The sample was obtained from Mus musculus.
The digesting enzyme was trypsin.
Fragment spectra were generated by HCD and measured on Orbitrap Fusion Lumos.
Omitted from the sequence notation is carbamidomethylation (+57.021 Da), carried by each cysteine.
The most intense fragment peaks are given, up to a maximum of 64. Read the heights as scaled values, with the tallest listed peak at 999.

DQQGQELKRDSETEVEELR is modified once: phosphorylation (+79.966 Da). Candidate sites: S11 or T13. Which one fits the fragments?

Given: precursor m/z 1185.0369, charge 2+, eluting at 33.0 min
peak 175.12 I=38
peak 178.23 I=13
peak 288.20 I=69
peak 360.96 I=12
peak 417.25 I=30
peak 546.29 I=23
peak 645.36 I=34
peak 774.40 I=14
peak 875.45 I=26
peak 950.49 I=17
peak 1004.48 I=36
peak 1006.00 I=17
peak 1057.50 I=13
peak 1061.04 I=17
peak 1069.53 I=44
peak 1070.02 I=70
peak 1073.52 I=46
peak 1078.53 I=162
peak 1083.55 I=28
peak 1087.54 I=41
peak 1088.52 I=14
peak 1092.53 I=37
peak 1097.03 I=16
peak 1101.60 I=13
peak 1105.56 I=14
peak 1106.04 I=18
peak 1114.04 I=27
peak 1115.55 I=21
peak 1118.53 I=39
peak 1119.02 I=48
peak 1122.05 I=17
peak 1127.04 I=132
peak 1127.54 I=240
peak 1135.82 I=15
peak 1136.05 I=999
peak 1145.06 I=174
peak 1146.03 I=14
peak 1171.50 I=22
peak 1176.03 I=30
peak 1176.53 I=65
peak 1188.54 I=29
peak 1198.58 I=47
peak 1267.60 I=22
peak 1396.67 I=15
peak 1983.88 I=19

With the modification at S11, the peptide reads DQQGQELKRDS(ph)ETEVEELR. Judged by y7 at 875.45 and y8 at 1004.48, the fit is to S11 and not to T13.

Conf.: secure
Identified fragments:
| m/z | ion |
|---|---|
| 175.12 | y1 |
| 288.20 | y2 |
| 417.25 | y3 |
| 546.29 | y4 |
| 645.36 | y5 |
| 774.40 | y6 |
| 875.45 | y7 |
| 950.49 | y16-H3PO4++ |
| 1004.48 | y8 |
| 1073.52 | y9-H3PO4 |
| 1078.53 | y18-H3PO4++ |
| 1083.55 | b9 |
| 1118.53 | y18-H2O++ |
| 1119.02 | y18-NH3++ |
| 1127.54 | y18++ |
| 1136.05 | precursor-H3PO4++ |
| 1171.50 | y9 |
| 1176.03 | precursor-H2O++ |
| 1176.53 | precursor-NH3++ |
| 1188.54 | y10-H3PO4 |
| 1198.58 | b10 |
| 1267.60 | b11-H3PO4 |
| 1396.67 | b12-H3PO4 |
| 1983.88 | b17-H3PO4 |